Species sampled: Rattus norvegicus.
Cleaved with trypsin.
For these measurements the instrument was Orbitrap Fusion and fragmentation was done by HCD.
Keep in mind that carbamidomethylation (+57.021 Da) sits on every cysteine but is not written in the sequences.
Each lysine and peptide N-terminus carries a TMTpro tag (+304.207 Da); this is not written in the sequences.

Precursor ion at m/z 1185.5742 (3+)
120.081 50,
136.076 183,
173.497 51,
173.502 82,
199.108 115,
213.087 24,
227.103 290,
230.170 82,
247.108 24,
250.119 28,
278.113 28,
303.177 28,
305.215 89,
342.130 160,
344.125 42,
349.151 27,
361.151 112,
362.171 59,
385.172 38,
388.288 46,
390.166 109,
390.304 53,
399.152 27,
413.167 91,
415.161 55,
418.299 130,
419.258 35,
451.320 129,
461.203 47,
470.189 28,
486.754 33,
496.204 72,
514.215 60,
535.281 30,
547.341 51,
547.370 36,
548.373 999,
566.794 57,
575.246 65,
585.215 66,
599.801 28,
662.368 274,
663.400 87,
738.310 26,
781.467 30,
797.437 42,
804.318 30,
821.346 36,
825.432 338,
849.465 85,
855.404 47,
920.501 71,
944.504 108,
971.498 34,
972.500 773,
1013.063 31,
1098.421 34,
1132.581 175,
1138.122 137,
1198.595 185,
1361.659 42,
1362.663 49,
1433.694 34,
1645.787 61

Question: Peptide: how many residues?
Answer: A total of 26 residues.

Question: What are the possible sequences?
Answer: IEDYFPEYANYTVPEDATPDAGEDPK
Est. probability: 0.99
Other possibilities: none found

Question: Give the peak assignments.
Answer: immonium F = 120.081, immonium Y = 136.076, internal TP = 199.108, internal PD = 213.087, internal PE = 227.103, internal NY-CO = 250.119, internal NY = 278.113, cleaved tag = 305.215, internal PED = 342.130, internal YAN = 349.151, internal DATP = 385.172, internal PEY = 390.166, a1 = 390.304, internal GEDP = 399.152, internal PEDA = 413.167, b1 = 418.299, y1 = 451.320, internal PEYA = 461.203, internal PDAGE = 470.189, internal PEDAT = 514.215, b2 = 547.341, y2 = 548.373, y8++ = 566.794, internal PEYAN = 575.246, internal PDAGED = 585.215, b3 = 662.368, y3 = 663.400, internal PEYANY = 738.310, a4 = 797.437, b4 = 825.432, y5 = 849.465, y6 = 920.501, a5 = 944.504, b5 = 972.500, y8 = 1132.581, b7 = 1198.595, b8 = 1361.659, b8 isotope = 1362.663, y13 = 1645.787